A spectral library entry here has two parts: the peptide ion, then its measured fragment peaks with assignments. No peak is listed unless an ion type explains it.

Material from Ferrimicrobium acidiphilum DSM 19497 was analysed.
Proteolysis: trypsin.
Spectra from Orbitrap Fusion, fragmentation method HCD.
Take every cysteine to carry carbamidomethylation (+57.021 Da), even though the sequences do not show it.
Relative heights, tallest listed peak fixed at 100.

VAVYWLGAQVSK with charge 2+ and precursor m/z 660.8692
888.498   100 y8
1051.561   79 y9
702.417   75 y7
589.333   57 y6
270.182   33 b3
171.113   28 b2
1150.628   26 y10
350.150   12 YW internal
143.118   10 a2
520.257   9 AVYW internal
136.075   9 imm(Y)
234.146   9 y2
159.091   7 imm(W)
Certainty: secure

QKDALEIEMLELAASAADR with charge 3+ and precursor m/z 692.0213
661.328   100 y7
590.291   97 y6
903.456   61 y9
774.413   60 y8
519.254   59 y5
432.221   28 y4
1058.522   24 b9
1300.657   21 b11
927.481   18 b8
650.831   16 b11++
243.134   15 LE internal
1016.533   13 y10
529.764   13 b9++
175.119   13 y1
361.184   11 y3
685.350   11 b6
464.246   10 b8++
374.175   10 IEM internal
1171.611   10 b10
642.318   9 b11-NH3++
1282.649   9 b11-H2O
586.304   8 b10++
1147.578   8 y11
1283.628   7 b11-NH3
686.344   7 precursor-NH3+++
Certainty: secure